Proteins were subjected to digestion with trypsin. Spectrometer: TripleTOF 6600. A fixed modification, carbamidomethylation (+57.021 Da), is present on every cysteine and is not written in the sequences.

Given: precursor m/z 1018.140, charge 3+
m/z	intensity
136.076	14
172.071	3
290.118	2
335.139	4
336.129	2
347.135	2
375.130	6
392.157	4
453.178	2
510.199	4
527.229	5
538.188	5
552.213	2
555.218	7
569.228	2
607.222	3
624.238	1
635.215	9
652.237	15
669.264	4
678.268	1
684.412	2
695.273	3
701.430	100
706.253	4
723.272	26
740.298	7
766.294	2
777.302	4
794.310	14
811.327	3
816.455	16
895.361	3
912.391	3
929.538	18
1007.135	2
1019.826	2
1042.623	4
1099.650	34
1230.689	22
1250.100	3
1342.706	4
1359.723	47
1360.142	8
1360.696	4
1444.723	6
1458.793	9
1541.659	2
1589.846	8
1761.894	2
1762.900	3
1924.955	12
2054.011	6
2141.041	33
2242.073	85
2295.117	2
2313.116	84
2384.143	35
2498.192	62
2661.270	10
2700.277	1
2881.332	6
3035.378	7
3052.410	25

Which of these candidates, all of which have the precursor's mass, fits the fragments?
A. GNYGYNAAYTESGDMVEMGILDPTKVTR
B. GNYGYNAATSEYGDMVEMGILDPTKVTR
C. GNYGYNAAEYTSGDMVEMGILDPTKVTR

Option B: GNYGYNAATSEYGDMVEMGILDPTKVTR.

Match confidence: confident
Peak identities:
  701.430 y6
  816.455 y7
  929.538 y8
  1042.623 y9
  1099.650 y10
  1230.689 y11
  1359.723 y12
  1458.793 y13
  1589.846 y14
  1761.894 y16
  1924.955 y17
  2054.011 y18
  2141.041 y19
  2242.073 y20
  2313.116 y21
  2384.143 y22
  2498.192 y23
  2661.270 y24
  2881.332 y26
  172.071 b2
  335.139 b3
  392.157 b4
  555.218 b5
  669.264 b6
  740.298 b7
  811.327 b8
  912.391 b9
  684.412 y6-NH3
  1342.706 y12-NH3
  2295.117 y21-H2O
  2700.277 y25-H2O
  375.130 b4-NH3
  538.188 b5-NH3
  652.237 b6-NH3
  723.272 b7-NH3
  794.310 b8-NH3
  895.361 b9-NH3
  527.229 a5
  3052.410 prec
  136.076 immonium Y
  1762.900 y16+i